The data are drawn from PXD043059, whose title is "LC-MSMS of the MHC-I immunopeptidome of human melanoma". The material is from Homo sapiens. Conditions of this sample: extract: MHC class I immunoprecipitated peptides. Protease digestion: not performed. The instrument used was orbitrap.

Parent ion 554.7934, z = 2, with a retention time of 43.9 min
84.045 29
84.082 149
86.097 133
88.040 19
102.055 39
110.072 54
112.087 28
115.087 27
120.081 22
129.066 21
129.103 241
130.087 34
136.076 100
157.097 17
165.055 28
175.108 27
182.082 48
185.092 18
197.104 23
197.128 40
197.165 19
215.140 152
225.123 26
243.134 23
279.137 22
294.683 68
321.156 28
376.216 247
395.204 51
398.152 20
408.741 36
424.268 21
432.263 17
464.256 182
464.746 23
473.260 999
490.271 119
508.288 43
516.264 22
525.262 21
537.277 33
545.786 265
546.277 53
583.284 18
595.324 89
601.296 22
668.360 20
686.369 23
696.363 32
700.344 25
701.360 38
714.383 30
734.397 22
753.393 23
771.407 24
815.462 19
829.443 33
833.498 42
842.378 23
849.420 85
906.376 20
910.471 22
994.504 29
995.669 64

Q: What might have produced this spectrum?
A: ELDRSLGRY, probability 99%

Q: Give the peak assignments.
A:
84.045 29 imm(E-H2O)
84.082 149 ?
86.097 133 imm(L/I)
88.040 19 imm(D)
102.055 39 a1
110.072 54 ?
112.087 28 imm(R-NH3)
115.087 27 ?
120.081 22 ?
129.066 21 ?
129.103 241 ?
130.087 34 ?
136.076 100 imm(Y)
157.097 17 ?
165.055 28 ?
175.108 27 ?
182.082 48 y1
185.092 18 ?
197.104 23 ?
197.128 40 ?
197.165 19 ?
215.140 152 a2
225.123 26 b2-H2O
243.134 23 b2
279.137 22 ?
294.683 68 ?
321.156 28 y2-NH3
376.216 247 y6(2+)
395.204 51 y3
398.152 20 ?
408.741 36 ?
424.268 21 ?
432.263 17 ?
464.256 182 b8(2+)
464.746 23 ?
473.260 999 ?
490.271 119 y8(2+)
508.288 43 y4
516.264 22 ?
525.262 21 ?
537.277 33 ?
545.786 265 precursor-H2O(2+)
546.277 53 precursor-NH3(2+)
583.284 18 b5-H2O
595.324 89 y5
601.296 22 b5
668.360 20 ?
686.369 23 ?
696.363 32 b6-H2O
700.344 25 ?
701.360 38 ?
714.383 30 b6
734.397 22 y6-NH3
753.393 23 b7-H2O
771.407 24 b7
815.462 19 ?
829.443 33 ?
833.498 42 ?
842.378 23 ?
849.420 85 y7-NH3
906.376 20 ?
910.471 22 b8-NH3
994.504 29 ?
995.669 64 ?

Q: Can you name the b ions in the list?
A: b2, b5, b6, b7 and b8.

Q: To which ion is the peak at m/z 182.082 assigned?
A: That peak, m/z 182.082, is y1: the last residue (Y), charge 1+.

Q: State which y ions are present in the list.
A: y1, y3, y4, y5, y6 and y8.

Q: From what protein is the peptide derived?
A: Disheveled-associated activator of morphogenesis 2 (DAAM2, Q86T65), residues 259 to 267.